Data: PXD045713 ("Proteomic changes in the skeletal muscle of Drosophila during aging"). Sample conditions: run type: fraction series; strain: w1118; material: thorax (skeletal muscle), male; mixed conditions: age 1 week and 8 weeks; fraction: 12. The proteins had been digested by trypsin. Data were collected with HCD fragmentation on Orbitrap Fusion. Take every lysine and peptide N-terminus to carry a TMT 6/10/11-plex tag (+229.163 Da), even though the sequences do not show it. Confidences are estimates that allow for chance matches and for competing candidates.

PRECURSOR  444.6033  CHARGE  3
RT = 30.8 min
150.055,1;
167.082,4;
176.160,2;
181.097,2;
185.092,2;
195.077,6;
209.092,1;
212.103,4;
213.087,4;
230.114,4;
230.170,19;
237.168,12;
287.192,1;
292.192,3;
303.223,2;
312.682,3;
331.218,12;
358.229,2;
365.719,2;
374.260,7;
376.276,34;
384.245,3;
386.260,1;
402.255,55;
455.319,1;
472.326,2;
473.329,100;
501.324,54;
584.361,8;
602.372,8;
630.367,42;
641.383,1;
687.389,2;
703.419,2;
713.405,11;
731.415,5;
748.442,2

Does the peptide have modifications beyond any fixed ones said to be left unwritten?
No reportable modification.

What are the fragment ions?
376.276 [y1], 473.329 [y2], 237.168 [y2^2+], 331.218 [b1], 402.255 [b2], 501.324 [b3], 630.367 [b4], 731.415 [b5], 455.319 [y2-18], 584.361 [y3-17], 384.245 [b2-18], 713.405 [b5-18], 303.223 [a1], 374.260 [a2], 602.372 [a4], 703.419 [a5], 212.103 [internal TQ-18], 230.114 [internal TQ], 230.170 [cleaved tag]

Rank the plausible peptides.
TAVETQPK
Certainty: 99%

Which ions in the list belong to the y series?
y1 and y2.